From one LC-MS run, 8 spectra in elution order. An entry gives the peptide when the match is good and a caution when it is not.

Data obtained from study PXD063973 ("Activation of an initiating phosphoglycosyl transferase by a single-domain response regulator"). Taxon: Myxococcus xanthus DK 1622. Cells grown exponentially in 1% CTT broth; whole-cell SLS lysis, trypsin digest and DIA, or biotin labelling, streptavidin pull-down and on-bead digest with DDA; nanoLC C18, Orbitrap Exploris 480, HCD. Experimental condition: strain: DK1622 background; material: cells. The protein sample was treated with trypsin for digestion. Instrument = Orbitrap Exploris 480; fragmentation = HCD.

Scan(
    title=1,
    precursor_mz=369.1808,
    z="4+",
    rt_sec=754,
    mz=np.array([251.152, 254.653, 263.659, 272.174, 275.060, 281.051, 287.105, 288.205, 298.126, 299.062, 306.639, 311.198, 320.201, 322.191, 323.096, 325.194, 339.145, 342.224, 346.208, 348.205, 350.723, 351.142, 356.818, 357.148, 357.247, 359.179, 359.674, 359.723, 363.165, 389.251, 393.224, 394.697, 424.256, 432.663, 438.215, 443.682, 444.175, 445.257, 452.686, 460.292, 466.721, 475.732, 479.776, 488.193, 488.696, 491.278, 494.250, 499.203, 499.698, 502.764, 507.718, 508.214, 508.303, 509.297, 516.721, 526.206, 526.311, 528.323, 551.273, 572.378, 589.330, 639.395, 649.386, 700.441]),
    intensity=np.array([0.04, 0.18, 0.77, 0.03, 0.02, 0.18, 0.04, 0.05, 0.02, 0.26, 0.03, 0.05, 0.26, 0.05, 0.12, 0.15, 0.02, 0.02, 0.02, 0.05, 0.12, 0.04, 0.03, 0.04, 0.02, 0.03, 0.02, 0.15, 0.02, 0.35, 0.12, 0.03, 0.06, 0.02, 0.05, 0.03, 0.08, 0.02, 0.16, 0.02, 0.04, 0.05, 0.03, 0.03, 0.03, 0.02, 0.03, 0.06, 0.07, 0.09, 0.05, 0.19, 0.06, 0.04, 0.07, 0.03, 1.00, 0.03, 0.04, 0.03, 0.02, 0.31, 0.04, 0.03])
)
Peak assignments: 322.191 y2 +FR, 393.224 y3 +A, 494.250 b4, 551.273 b5 +G, 475.732 b10++, 359.179 b7-H2O++, 359.674 b7-NH3++, 394.697 b8-H2O++, 438.215 b9-H2O++, 466.721 b10-H2O++
Peptide call: RAEHGPSASGMAFR
Confidence: 0.35

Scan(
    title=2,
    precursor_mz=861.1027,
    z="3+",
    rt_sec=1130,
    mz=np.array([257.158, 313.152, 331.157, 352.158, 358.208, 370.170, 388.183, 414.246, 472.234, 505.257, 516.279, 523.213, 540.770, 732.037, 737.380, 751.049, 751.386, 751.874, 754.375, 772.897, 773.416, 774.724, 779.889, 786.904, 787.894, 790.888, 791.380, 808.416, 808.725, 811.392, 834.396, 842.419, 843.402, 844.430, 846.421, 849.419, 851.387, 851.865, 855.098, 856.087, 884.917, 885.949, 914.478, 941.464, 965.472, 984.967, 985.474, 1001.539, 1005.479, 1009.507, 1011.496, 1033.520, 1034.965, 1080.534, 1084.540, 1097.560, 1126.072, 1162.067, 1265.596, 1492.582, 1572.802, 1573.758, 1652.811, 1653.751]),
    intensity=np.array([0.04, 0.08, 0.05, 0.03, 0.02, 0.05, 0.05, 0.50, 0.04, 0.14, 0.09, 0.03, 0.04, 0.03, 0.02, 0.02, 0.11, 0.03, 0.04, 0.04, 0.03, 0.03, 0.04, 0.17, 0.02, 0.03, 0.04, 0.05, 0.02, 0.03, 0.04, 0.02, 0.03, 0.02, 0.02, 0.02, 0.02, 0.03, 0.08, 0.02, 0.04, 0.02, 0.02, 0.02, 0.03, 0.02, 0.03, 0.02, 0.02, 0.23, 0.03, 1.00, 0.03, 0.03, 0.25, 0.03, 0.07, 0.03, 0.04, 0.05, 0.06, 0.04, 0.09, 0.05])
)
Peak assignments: nothing assigned
Peptide call: not identified

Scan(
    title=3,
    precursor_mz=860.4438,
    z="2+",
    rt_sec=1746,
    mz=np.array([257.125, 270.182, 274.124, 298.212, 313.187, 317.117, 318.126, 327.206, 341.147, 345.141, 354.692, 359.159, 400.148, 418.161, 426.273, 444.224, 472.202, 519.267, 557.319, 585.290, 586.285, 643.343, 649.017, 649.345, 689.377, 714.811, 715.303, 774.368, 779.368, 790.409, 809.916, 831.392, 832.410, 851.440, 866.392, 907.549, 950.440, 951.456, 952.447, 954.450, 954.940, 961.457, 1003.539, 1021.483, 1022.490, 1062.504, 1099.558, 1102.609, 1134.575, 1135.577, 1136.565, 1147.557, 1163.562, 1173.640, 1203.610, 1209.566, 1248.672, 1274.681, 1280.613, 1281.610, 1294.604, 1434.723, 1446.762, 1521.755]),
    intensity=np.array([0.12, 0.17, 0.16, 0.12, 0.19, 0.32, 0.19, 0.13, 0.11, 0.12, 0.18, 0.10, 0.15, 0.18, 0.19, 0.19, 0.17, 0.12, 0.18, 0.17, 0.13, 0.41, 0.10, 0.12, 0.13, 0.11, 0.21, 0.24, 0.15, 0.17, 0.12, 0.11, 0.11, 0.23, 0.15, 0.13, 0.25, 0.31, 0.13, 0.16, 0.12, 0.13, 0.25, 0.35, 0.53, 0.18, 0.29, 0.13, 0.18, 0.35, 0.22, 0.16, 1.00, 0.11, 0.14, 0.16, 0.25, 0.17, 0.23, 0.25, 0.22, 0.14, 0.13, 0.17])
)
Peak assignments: 519.267 y4, 689.377 y6 +GI, 790.409 y7 +T, 950.440 y8 +C[Carbamidomethyl], 1021.483 y9 +A, 1134.575 y10 +L, 472.202 b5, 585.290 b6 +L, 318.126 y2-NH3, 1022.490 y9 13C, 1135.577 y10 13C
Peptide call: TPSGELLAC[Carbamidomethyl]TGIALC[Carbamidomethyl]R selected as M+1
Confidence: 0.85
Modified residues: carbamidomethylation on C9 and carbamidomethylation on C15 | From protein: Tetratricopeptide repeat protein (MXAN_1423, Q1DCE3) | Position in protein: 1263-1278 | Stretches of unproven order: T1-E5, G11-I12, A13-R16

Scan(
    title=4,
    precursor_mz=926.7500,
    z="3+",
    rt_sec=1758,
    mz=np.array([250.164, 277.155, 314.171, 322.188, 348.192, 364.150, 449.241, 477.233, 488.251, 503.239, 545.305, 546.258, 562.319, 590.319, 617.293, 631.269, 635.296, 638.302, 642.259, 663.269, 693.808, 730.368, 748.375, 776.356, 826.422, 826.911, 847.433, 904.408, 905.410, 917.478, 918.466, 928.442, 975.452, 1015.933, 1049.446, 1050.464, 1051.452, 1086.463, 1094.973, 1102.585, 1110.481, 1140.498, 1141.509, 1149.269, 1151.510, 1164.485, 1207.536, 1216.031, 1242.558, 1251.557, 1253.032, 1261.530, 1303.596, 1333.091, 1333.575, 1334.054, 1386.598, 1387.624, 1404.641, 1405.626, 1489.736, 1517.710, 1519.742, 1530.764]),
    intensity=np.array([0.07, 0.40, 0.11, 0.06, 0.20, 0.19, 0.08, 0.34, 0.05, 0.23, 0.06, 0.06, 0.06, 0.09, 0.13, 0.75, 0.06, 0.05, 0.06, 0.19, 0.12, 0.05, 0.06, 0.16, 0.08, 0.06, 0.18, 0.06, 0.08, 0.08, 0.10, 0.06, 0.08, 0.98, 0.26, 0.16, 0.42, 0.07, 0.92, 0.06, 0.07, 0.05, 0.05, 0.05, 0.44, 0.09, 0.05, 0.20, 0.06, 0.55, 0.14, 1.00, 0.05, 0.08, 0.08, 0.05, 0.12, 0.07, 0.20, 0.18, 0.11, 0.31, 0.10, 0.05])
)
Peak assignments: 503.239 y4, 663.269 y5 +C[Carbamidomethyl], 776.356 y6 +L, 905.410 y7 +E, 1049.446 y9 +GS, 1164.485 y10 +D, 1261.530 y11 +P, 631.269 y11++, 1015.933 y18++, 1051.452 y19++ +A, 1094.973 y20++ +S, 1151.510 y21++ +L, 1216.031 y22++ +E, 1251.557 y23++ +A, 1333.091 y24++ +Y, 277.155 b2 +IY, 348.192 b3 +A, 477.233 b4 +E, 590.319 b5 +L, 748.375 b7 +SA, 1140.498 b11, 1303.596 b12 +Y, 1404.641 b13 +T, 1517.710 b14 +I, 1086.463 y20-NH3++, 1207.536 y22-NH3++, 1242.558 y23-H2O++, 730.368 b7-H2O, 1386.598 b13-H2O, 449.241 a4, 314.171 internal-AEL, 364.150 internal-YAE, 1141.509 b11 13C
Peptide call: IYAELSAPESGYTIPDGSELC[Carbamidomethyl]PAC[Carbamidomethyl]R with a sodium ion in place of a proton (+21.982 Da); the site is not settled
Confidence: 0.90
From protein: PrkA protein (prkA, Q1D060) | Position in protein: 189-213

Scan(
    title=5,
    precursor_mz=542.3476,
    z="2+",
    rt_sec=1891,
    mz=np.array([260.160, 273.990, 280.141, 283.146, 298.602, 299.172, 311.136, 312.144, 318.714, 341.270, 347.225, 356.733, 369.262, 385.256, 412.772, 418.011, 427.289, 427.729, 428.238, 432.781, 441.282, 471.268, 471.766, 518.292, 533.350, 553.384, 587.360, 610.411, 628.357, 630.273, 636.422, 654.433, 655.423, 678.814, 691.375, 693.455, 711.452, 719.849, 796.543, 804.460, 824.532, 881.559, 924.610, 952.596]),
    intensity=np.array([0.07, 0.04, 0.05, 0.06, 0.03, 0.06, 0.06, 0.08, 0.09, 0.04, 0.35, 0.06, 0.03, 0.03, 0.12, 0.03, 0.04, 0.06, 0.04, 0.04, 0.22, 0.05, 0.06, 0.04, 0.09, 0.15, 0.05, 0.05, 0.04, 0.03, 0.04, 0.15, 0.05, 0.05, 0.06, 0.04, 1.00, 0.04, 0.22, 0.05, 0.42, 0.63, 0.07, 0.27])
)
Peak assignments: 260.160 y3 +GAL, 369.262 b3 +RIV, 553.384 b5 +AL, 654.433 b6 +T, 711.452 b7 +G, 824.532 b8 +I, 412.772 b8++, 881.559 b9 +G, 441.282 b9++, 952.596 b10 +A, 636.422 b6-H2O, 318.714 b6-H2O++, 347.225 b7-H2O++, 341.270 a3, 796.543 a8, 533.350 p-H2O++, 299.172 internal-GIGA
Peptide call: RIVALTGIGAL
Confidence: 0.99
Modified residues: none | From protein: Alanine--tRNA ligase (alaS, Q1D084) | Position in protein: 714-724 | Peptide ends: one end was not made by the enzyme | Stretches of unproven order: R1-V3, A4-L5

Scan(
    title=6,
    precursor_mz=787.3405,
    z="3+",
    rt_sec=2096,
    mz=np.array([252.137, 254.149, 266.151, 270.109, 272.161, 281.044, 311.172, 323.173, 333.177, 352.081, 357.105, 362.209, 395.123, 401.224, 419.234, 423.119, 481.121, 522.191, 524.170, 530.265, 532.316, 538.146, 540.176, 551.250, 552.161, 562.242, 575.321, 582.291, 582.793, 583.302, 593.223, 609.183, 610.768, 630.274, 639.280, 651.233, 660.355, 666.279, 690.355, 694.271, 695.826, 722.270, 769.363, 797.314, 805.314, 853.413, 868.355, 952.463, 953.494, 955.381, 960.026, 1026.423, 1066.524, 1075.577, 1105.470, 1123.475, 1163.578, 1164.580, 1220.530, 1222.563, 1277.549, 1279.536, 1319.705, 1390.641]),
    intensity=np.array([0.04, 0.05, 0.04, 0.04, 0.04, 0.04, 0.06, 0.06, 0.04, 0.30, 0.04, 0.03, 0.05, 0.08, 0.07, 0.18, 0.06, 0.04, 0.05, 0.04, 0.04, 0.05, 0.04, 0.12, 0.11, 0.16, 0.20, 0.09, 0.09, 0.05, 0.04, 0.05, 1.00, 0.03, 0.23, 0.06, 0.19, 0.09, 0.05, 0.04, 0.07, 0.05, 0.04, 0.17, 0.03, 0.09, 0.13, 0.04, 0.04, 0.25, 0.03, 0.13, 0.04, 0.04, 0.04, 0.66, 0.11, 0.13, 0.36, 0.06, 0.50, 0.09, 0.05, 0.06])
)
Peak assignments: 333.177 y3 +GEK, 551.250 y5 +SM, 666.279 y6 +D, 797.314 y7 +M, 868.355 y8 +A, 955.381 y9 +S, 1026.423 y10 +A, 1123.475 y11 +P, 562.242 y11++, 1220.530 y12 +P, 610.768 y12++, 1277.549 y13 +G, 639.280 y13++, 1390.641 y14 +I, 695.826 y14++, 769.363 y15++ +F, 352.081 b3 +AC[Trioxidation]E, 423.119 b4 +A, 552.161 b5 +E, 609.183 b6 +G, 722.270 b7 +L, 1105.470 y11-H2O, 630.274 y13-H2O++, 395.123 a4, 524.170 a5, 694.271 a7, 252.137 internal-GPP, 254.149 internal-GLT-H2O, 266.151 internal-PPA, 272.161 internal-GLT, 281.044 internal-C[Trioxidation]E, 323.173 internal-GPPA, 362.209 internal-LTF, 481.121 internal-C[Trioxidation]EAE
Peptide call: AC[Trioxidation]EAEGLTFIGPPASAMDSMGEK
Confidence: 0.85
Modified residues: trioxidation on C2 | From protein: Propionyl-CoA carboxylase, alpha subunit (pccA, Q1DDA2) | Position in protein: 96-118 | Stretches of unproven order: A1-E3, S19-M20, G21-K23

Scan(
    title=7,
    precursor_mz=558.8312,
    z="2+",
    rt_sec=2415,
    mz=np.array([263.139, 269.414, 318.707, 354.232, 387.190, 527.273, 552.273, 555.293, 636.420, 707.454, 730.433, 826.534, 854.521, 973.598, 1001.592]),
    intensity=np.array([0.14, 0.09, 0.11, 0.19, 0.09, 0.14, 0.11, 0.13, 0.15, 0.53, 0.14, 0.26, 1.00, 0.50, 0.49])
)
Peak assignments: 263.139 y2 +FP, 636.420 b6, 707.454 b7 +A, 354.232 b7++, 854.521 b8 +F, 1001.592 b9 +F, 826.534 a8, 973.598 a9
Peptide call: RGPVILAFFP
Confidence: 0.85
Modified residues: none | From protein: thioredoxin-dependent peroxiredoxin (MXAN_6310, Q1CYT8) | Position in protein: 43-52 | Peptide ends: one end was not made by the enzyme | Stretches of unproven order: R1-L6

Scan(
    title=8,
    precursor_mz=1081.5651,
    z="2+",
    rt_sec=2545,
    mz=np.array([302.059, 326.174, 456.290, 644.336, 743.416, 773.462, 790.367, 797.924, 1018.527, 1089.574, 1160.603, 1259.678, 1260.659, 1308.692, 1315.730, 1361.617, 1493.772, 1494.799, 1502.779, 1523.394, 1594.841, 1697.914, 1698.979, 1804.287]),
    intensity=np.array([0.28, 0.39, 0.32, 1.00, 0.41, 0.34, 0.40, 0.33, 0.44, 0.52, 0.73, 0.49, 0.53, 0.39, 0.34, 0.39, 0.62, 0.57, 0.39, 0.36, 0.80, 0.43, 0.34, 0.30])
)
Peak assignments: 644.336 y6, 743.416 y7 +V, 1018.527 y9 +FQ, 1089.574 y10 +A, 1160.603 y11 +A, 1259.678 y12 +V, 1697.914 y16, 790.367 b7, 326.174 internal-PVE
Peptide call: YDVSPVEIVAAFQVPLSN[Deamidated]GR
Confidence: 0.80